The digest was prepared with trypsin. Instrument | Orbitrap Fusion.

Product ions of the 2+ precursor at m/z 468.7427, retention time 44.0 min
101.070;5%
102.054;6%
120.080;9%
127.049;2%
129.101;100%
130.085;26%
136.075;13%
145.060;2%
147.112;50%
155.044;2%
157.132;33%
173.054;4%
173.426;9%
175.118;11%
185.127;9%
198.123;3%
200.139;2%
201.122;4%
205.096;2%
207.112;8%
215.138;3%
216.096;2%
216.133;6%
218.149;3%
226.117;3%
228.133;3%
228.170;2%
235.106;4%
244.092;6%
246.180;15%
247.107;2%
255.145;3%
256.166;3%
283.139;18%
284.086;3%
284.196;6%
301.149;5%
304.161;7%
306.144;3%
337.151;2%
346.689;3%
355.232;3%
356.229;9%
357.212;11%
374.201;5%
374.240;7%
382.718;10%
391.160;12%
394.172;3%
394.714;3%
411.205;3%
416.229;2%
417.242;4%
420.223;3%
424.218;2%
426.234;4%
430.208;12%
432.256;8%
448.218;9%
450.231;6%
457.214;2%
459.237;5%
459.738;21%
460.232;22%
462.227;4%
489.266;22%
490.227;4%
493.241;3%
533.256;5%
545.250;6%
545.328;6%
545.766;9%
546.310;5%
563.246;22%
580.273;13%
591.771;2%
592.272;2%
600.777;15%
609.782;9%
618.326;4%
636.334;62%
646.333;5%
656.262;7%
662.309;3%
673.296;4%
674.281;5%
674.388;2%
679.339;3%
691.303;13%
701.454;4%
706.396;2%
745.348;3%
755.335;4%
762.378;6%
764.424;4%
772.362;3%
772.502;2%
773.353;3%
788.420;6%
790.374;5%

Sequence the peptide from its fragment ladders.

Since the precursor at m/z 468.7427 has charge 2+, its neutral mass is 935.471 Da.

y ladder as read from the C-terminus, with water plus a proton (19.018) as the base:
y1 147.112: +128.094 = K
y2 246.180: +99.068 = V
y3 374.240: +128.060 = Q
y4 489.266: +115.026 = D
y5 636.334: +147.068 = F
y6 764.424: +128.090 = K
From the last y ion to the whole peptide (MH+): 172.05 = perhaps D + G (order unknown)

b series from the N-terminal end, starting value H+ (1.007):
b2 173.054: +172.047 = perhaps D + G (order unknown)
b3 301.149: +128.095 = K
b4 448.218: +147.069 = F
b5 563.246: +115.028 = D
b6 691.303: +128.057 = Q
b7 790.374: +99.071 = V
End of the b ladder to MH+ - H2O: 128.09 = K

Sequence with mass gaps: <gap 172.047>KFDQVK.

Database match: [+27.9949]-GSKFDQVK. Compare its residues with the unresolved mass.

172.047: [+27.9949]-GS, 172.048 by calculation
Calculated mass 935.471 Da; observed 935.471 Da.

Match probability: 90%
Fragment ions:
m/z 101.070: immonium Q
m/z 120.080: immonium F
m/z 129.101: y1-H2O+
m/z 130.085: y1-NH3+
m/z 145.060: a2+
m/z 147.112: y1+
m/z 155.044: b2-H2O+
m/z 173.054: b2+
m/z 198.123: SK-H2O internal
m/z 200.139: QV-CO internal
m/z 216.096: b4-NH3++
m/z 216.133: SK internal
m/z 228.133: QV internal
m/z 228.170: y2-H2O+
m/z 244.092: DQ internal
m/z 246.180: y2+
m/z 283.139: b3-H2O+
m/z 301.149: b3+
m/z 337.151: b6-H2O++
m/z 356.229: y3-H2O+
m/z 357.212: y3-NH3+
m/z 374.201: y6-NH3++
m/z 374.240: y3+
m/z 382.718: y6++
m/z 391.160: FDQ internal
m/z 420.223: a4+
m/z 426.234: y7++
m/z 430.208: b4-H2O+
m/z 448.218: b4+
m/z 459.738: prec-H2O++
m/z 460.232: prec-NH3++
m/z 489.266: y4+
m/z 490.227: FDQV internal
m/z 563.246: b5+
m/z 618.326: y5-H2O+
m/z 636.334: y5+
m/z 673.296: b6-H2O+
m/z 674.281: b6-NH3+
m/z 691.303: b6+
m/z 762.378: a7+
m/z 764.424: y6+
m/z 772.362: b7-H2O+
m/z 773.353: b7-NH3+
m/z 790.374: b7+